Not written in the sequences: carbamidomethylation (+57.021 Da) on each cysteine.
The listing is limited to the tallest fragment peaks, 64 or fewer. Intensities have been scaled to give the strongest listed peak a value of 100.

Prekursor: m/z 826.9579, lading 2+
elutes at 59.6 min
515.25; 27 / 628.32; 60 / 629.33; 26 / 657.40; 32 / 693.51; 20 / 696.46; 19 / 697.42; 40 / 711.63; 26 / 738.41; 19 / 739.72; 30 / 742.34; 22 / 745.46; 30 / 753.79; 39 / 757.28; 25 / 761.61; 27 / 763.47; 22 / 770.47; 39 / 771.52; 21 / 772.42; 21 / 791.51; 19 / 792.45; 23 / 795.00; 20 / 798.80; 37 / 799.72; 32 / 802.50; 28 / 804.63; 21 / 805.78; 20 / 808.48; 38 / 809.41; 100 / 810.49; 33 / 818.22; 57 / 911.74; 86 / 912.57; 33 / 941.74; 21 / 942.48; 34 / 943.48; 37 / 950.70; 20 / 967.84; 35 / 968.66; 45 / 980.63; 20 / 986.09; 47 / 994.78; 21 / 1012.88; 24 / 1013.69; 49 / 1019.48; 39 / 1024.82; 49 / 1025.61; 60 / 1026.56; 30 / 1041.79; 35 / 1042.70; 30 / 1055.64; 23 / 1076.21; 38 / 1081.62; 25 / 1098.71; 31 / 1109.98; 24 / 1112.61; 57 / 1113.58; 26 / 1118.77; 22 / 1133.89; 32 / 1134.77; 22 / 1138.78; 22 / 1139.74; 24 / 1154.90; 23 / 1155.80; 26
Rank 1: VLSLQGLSNILFHPD
Estimated confidence: almost certain, 98%
Modifications: none | Chemical formula: C76H121N19O22 | Monoisotopic mass: 1651.8934 Da | Precursor error: +4.8 ppm | Peptide ends: one end was not made by the enzyme | Residues whose order the peaks leave open: V1-Q5, S8-I10, F12-D15
Assignments:
515.25,y4
628.32,y5
629.33,y5 13C
693.51,b7-H2O
818.22,precursor-H2O 2+
942.48,y8
1025.61,b10
1026.56,b10 13C
1055.64,y9
1112.61,y10
1113.58,y10 13C
1138.78,b11

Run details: Conditions of this sample: run type: standard; material: synthetic tryptic peptide pool. Setup: Orbitrap Fusion ETD, CID. Low-resolution MS/MS; allow 0.5 m/z on fragment masses. No biological sample was used; the peptides were synthesised.